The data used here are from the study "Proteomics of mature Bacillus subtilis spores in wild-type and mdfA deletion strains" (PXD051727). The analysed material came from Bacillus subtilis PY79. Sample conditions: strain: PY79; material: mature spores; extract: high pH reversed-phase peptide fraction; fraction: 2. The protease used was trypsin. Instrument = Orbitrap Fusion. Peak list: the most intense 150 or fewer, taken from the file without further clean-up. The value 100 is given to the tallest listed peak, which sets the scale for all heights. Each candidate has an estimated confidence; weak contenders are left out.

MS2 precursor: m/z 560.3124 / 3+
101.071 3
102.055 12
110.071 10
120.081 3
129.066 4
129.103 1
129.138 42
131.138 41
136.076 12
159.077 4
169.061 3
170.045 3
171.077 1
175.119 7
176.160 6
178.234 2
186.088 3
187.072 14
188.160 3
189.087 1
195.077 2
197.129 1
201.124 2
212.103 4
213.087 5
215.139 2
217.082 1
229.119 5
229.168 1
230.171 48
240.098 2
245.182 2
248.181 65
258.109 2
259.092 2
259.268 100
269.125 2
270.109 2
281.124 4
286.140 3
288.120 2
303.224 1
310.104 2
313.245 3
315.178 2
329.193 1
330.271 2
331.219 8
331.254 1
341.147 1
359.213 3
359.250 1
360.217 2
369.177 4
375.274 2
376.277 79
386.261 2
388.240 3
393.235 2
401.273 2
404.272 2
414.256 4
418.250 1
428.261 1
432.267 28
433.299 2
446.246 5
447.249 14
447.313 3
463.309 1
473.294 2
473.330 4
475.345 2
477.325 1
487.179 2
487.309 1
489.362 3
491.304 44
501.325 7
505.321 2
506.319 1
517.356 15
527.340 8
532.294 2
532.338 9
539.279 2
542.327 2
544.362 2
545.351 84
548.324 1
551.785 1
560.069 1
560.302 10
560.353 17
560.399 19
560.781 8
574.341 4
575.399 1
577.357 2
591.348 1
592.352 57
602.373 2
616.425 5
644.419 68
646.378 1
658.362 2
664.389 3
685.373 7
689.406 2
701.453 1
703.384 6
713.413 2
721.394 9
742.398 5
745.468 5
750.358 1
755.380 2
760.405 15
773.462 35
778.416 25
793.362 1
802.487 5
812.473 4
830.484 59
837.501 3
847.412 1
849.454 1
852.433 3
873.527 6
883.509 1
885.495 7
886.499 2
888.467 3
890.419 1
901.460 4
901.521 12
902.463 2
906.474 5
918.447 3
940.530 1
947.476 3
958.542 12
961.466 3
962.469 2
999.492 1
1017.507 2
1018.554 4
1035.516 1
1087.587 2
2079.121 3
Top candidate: [TMT6plex]-TTIVEGAGETDK[TMT6plex] 0.99
Modified residues: a TMT 6/10/11-plex tag on the N-terminus and a TMT 6/10/11-plex tag on K12
Elemental formula: C66[13C]8H125N15[15N]2O26
Share of listed intensity explained: 64%
Bond coverage: 11 of 11
Species: Bacillus subtilis
Observed mass: 1677.915 Da
Termini: one end was not made by the enzyme
Order not fixed by the main ion series: none
Explained peaks:
545.351,b3
376.277,y1
644.419,b4
830.484,b6
592.352,y3
230.171,cleaved tag
491.304,y2
129.138,reporter
131.138,reporter
773.462,b5
432.267,b2
778.416,y5
517.356,a3
760.405,y5-H2O
187.072,int EG
901.521,b7
102.055,Imm-E
958.542,b8
721.394,y4
331.219,b1
527.340,b3-H2O
703.384,y4-H2O
873.527,a7
906.474,y7
616.425,a4
745.468,a5
229.119,int VE
802.487,a6
159.077,int EG-CO
414.256,b2-H2O
129.066,int GA
812.473,b6-H2O
574.341,y3-H2O
186.088,int GAG
101.071,int GA-CO
169.061,int EG-H2O
286.140,int VEG
888.467,y7-H2O
1017.507,y8-H2O
215.139,int TI
473.294,y2-H2O
258.109,int EGA
201.124,int VE-CO
1087.587,b9
404.272,a2
270.109,int GET-H2O
240.098,int EGA-H2O
288.120,int GET
849.454,y6
217.082,int TD
303.224,a1
359.250,y1-NH3
189.087,int TD-CO
197.129,int TI-H2O
1035.516,y8
940.530,b8-H2O
883.509,b7-H2O